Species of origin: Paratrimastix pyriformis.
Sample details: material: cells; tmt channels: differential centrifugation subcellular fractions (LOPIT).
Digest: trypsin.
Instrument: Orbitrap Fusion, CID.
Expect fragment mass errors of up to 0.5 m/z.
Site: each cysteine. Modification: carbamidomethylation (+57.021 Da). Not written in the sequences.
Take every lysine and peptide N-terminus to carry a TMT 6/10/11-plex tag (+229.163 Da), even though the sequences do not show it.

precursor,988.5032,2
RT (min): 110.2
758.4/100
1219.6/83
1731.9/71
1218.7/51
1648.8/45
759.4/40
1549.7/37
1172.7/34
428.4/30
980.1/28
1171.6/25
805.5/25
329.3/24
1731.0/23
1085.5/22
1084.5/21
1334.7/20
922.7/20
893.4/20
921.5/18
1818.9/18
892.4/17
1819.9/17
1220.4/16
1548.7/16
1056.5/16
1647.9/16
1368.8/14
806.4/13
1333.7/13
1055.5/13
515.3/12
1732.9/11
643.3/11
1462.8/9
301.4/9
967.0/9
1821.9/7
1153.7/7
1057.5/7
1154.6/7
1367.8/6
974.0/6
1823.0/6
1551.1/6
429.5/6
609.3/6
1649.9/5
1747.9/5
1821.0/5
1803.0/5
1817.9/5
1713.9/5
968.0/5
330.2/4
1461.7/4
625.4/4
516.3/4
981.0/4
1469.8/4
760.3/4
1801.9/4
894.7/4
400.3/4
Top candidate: VVSQDYYSPVTFDAR (99%)
Mods: only the fixed ones; Formula: C87[13C]4H135N20[15N]O28; Error: +1.4 ppm; Intensity explained: 48%; Backbone bonds with an ion: 11 of 14; Protein: Tenascin (PAPYR_951, A0ABQ8UT77); Residues: 748-762; Neutral mass: 1974.992 Da
Labelled peaks:
ion	m/z
a1	301.4
b1	329.3
a2	400.3
b2	428.4
b2 isotope	429.5
b3	515.3
b3 isotope	516.3
y5	609.3
b4-H2O	625.4
b4	643.3
b5	758.4
b5 isotope	759.4
y7	805.5
y7 isotope	806.4
y8	892.4
b6	921.5
y9	1055.5
b7	1084.5
b8-H2O	1153.7
b8	1171.6
y10	1218.7
y11	1333.7
b10	1367.8
y12	1461.7
y13	1548.7
y14	1647.9
b13-NH3	1713.9
b13	1731.0
b14	1801.9
b14 isotope	1803.0